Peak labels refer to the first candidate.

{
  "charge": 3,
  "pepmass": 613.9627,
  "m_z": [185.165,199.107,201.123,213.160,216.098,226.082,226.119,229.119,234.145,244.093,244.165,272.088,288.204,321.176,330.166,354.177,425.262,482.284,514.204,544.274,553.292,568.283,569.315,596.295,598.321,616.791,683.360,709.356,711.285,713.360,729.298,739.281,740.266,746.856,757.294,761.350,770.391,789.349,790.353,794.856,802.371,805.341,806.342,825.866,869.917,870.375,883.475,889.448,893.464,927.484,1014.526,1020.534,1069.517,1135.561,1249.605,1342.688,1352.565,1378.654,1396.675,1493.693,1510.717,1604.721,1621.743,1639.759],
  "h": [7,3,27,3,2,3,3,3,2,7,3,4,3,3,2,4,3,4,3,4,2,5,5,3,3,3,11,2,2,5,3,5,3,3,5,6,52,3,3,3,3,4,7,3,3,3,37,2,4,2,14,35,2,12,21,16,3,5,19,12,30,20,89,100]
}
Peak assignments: 288.204 is y2+; 425.262 is y3+; 482.284 is y4+; 569.315 is y5+; 683.360 is y6+; 770.391 is y7+; 883.475 is y8+; 1020.534 is y9+; 1135.561 is y10+; 568.283 is y10++; 1249.605 is y11+; 1396.675 is y12+; 1510.717 is y13+; 1639.759 is y14+; 869.917 is y15++; 201.123 is b2+; 330.166 is b3+; 616.791 is y11-NH3++; 1378.654 is y12-H2O+; 1493.693 is y13-NH3+; 746.856 is y13-H2O++; 1621.743 is y14-H2O+; 216.098 is internal EN-CO; 226.082 is internal EN-H2O; 229.119 is internal VE; 244.093 is internal EN; 514.204 is internal FNDH
Peptide: TVENFNDHLSNSGHIR
Confidence: 0.99
Modifications: none
Molecular formula: C77H118N26O27
Calculated monoisotopic mass: 1838.8660 Da
Error: +0.2 ppm
Cleavages seen: 14 of 15
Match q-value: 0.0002
Taxon: Saccharomyces cerevisiae
Precursor neutral mass: 1838.866 Da
Order not fixed by the main ion series: I15-R16

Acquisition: Organism(s): Saccharomyces cerevisiae. Conditions of this sample: material: affinity pull-down eluate. Proteins were cut into peptides with trypsin. The data come from Orbitrap Fusion Lumos. These are deconvoluted peaks, so an ion of higher charge, the precursor included, can appear at its 1+ m/z.